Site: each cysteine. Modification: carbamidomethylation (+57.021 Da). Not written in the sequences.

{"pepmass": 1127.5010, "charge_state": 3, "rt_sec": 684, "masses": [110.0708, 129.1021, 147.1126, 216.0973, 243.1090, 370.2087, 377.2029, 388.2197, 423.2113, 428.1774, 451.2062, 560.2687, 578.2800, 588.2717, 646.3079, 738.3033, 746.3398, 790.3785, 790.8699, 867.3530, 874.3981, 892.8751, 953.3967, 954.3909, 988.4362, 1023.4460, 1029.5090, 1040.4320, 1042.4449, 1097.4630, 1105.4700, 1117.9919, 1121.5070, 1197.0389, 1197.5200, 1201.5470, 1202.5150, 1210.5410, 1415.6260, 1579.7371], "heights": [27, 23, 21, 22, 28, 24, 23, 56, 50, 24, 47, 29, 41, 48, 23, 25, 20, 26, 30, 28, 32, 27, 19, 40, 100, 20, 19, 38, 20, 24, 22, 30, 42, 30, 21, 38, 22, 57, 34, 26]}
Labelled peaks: 110.0708: Imm-H, 129.1021: y1-H2O, 147.1126: y1, 216.0973: internal SQ, 243.1090: b3, 370.2087: internal PSGK, 377.2029: y3, 423.2113: a5, 428.1774: internal PSQD, 451.2062: b5, 560.2687: y5-H2O, 578.2800: y5, 588.2717: b6, 738.3033: y6, 746.3398: b8, 790.3785: y15²⁺, 874.3981: b9, 892.8751: b18-NH3²⁺, 953.3967: y8, 988.4362: b10, 1040.4320: y9, 1105.4700: b23-H2O²⁺, 1121.5070: precursor-H2O³⁺, 1197.0389: y23²⁺, 1210.5410: y11, 1415.6260: b14, 1579.7371: y15
Top candidate: GGQAHHGTQNPSQDQGNSPSGKGLSSQCSNTEK (very likely, 90%)
Theoretical neutral mass: 3379.4832 Da | Precursor error: -0.6 ppm | Explained intensity: 71% | Cleavages seen: 15 of 32 | Protein match: Semenogelin-2 (SEMG2, Q02383) | Residues: 132-164 | Protein's organism: Homo sapiens | Precursor neutral mass: 3379.481 Da | Residues whose order the peaks leave open: G1-Q3, A4-H5, G7-T8, P11-D14, Q15-S18, P19-K22, G23-L24, S26-Q27, S29-N30, T31-E32

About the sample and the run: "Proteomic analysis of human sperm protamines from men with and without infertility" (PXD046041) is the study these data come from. In terms of species, the sample is from Homo sapiens. The sample: material: sperm; extract: acid-extracted protamines, gel bands of protamine 1 and 2. Digest: trypsin. Instrument used: Orbitrap Fusion Lumos.